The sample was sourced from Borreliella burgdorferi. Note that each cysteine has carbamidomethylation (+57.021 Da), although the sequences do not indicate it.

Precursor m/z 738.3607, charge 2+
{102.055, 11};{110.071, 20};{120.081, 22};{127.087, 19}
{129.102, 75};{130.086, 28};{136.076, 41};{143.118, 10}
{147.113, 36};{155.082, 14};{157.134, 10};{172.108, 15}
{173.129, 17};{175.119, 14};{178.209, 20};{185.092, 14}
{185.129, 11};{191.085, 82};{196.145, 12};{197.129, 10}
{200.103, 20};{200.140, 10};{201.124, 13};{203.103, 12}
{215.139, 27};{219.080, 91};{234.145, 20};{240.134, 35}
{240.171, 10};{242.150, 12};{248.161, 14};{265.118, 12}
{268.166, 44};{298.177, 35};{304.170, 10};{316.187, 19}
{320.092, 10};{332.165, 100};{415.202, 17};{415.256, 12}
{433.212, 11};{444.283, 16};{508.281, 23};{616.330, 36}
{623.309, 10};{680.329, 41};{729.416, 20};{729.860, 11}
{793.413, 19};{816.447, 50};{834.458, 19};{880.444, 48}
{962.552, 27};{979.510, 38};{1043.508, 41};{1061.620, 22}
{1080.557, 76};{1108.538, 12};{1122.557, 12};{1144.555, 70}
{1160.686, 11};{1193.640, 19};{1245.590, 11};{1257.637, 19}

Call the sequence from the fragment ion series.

The neutral mass of the precursor (m/z 738.3607, 2+) is 1474.707 Da.

The y-ion series, read from the C-terminus, with a start of 19.018 (water plus a proton):
y1 147.113: +128.095 = K
y2 248.161: +101.048 = T
y4 508.281: +260.120 = possibly L/I + M(+15.99), or P + Y (order not shown)
y5 623.309: +115.028 = D
y6 680.329: +57.020 = G
y7 793.413: +113.084 = L/I
y8 880.444: +87.031 = S
y9 1043.508: +163.064 = Y
y10 1144.555: +101.047 = T
y11 1257.637: +113.082 = L/I
Mass difference, last y ion to MH+: 218.08 = possibly A + M(+15.99), or M + S (order not shown)

b series, N-terminal residue first, counted from a proton (1.007):
b2 219.080: +218.073 = possibly A + M(+15.99), or M + S (order not shown)
b3 332.165: +113.085 = L/I
b4 433.212: +101.047 = T

That gives {218.073}LTYSLGD{260.120}TK; these steps do not settle the rest. L is written for L/I.

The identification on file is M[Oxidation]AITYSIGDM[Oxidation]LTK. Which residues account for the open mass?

- M[Oxidation]A: calculated 218.073, observed 218.073
- M[Oxidation]L: calculated 260.119, observed 260.120
The whole peptide comes to 1474.705 Da, against 1474.707 measured.

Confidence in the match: very high, 99%
Fragment assignments: 129.10 = y1-H2O | 130.09 = y1-NH3 | 136.08 = Y immonium | 147.11 = y1 | 155.08 = b2-CH4SO | 157.13 = internal AI-CO | 173.13 = internal SI-CO | 185.13 = internal AI | 191.09 = a2 | 197.13 = internal IT-H2O | 201.12 = internal SI | 215.14 = internal IT | 219.08 = b2 | 248.16 = y2 | 265.12 = internal TY | 268.17 = b3-CH4SO | 304.17 = a3 | 320.09 = internal GDM[Oxidation] | 332.17 = b3 | 415.20 = b4-H2O | 433.21 = b4 | 444.28 = y4-CH4SO | 508.28 = y4 | 616.33 = y6-CH4SO | 623.31 = y5 | 680.33 = y6 | 729.42 = y7-CH4SO | 793.41 = y7 | 816.45 = y8-CH4SO | 880.44 = y8 | 979.51 = y9-CH4SO | 1043.51 = y9 | 1080.56 = y10-CH4SO | 1144.56 = y10 | 1193.64 = y11-CH4SO | 1257.64 = y11